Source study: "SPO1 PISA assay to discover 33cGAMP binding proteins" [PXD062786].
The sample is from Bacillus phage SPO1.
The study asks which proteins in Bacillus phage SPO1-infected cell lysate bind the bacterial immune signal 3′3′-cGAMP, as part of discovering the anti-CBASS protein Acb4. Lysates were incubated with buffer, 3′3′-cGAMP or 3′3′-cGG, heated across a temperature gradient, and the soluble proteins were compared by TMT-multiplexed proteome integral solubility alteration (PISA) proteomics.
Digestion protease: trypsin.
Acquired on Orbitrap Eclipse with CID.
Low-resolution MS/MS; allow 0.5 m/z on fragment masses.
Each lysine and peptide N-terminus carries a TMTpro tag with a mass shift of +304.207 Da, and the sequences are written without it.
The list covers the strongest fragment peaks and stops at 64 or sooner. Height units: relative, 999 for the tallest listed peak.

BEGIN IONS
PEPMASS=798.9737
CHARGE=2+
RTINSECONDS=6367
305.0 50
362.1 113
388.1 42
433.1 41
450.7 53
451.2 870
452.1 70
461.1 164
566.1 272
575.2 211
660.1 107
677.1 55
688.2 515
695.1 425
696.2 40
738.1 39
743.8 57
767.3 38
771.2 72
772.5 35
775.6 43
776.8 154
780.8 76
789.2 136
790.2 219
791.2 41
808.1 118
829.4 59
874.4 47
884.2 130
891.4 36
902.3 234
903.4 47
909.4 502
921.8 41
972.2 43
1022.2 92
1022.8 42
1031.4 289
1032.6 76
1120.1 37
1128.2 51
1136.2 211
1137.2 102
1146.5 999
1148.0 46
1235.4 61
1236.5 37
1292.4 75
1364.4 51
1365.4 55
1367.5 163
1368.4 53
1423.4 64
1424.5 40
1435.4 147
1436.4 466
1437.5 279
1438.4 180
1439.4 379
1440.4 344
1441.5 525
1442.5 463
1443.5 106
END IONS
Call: GVNITIEDK [confident, 99%]
Chemical formula: C58[13C]14H123N13[15N]4O22
Precursor error: -3.2 ppm
Matched intensity: 55%
Cleavages seen: 8 of 8
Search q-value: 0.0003
Measured neutral mass: 1595.933 Da
Interpreted peaks:
- y1, 451.2
- y2, 566.1
- y3, 695.1
- y4, 808.1
- y5, 909.4
- y6, 1022.2
- y7, 1136.2
- y8, 1235.4
- b1, 362.1
- b2, 461.1
- b3, 575.2
- b4, 688.2
- b5, 789.2
- b6, 902.3
- b7, 1031.4
- b8, 1146.5
- y3-18, 677.1
- y5-18, 891.4
- b5-18, 771.2
- b6-18, 884.2
- a6, 874.4
- y1 isotope, 452.1
- y3 isotope, 696.2
- b6 isotope, 903.4
- y7 isotope, 1137.2
- y8 isotope, 1236.5